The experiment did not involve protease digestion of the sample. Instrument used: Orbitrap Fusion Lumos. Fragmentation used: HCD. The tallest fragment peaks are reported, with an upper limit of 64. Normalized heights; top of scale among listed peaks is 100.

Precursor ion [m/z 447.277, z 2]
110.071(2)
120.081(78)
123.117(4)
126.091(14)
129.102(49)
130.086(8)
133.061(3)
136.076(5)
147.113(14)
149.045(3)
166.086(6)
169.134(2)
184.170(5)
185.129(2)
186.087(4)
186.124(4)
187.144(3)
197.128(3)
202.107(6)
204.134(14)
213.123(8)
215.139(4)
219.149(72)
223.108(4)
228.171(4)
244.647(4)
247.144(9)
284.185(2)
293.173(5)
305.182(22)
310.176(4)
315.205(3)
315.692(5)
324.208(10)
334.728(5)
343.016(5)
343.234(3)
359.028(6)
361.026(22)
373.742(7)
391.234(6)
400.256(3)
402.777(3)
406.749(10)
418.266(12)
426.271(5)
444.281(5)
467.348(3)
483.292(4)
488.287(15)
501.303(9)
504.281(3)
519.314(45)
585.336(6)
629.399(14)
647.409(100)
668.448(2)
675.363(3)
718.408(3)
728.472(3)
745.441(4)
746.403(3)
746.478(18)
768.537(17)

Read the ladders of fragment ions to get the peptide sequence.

The neutral mass of the precursor (m/z 447.277, 2+) is 892.539 Da.

y series, reading in from the C-terminus, initial value water plus a proton (19.018):
y1 147.113: +128.095 = K
y2 204.134: +57.021 = G
y3 305.182: +101.048 = T
y4 418.266: +113.084 = L/I
y5 519.314: +101.048 = T
y6 647.409: +128.095 = K
y7 746.478: +99.069 = V
Spacing between the final y ion and MH+: 147.07 = F

The peptide in the match is FVKTLTGK, at 892.538 Da by calculation. The ladders do not distinguish L from I.

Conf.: 0.99
Peak identities: 120.081 (imm F), 129.102 (y1-H2O), 130.086 (y1-NH3), 147.113 (y1), 186.124 (y2-H2O), 187.144 (internal TL-CO), 197.128 (internal TL-H2O), 204.134 (y2), 215.139 (internal TL), 219.149 (a2), 228.171 (internal VK), 247.144 (b2), 305.182 (y3), 315.205 (y6-H2O²⁺), 315.692 (y6-NH3²⁺), 324.208 (y6²⁺), 343.234 (internal KTL), 373.742 (y7²⁺), 400.256 (y4-H2O), 418.266 (y4), 444.281 (internal KTLT), 501.303 (y5-H2O), 519.314 (y5), 629.399 (y6-H2O), 647.409 (y6), 728.472 (y7-H2O), 746.478 (y7)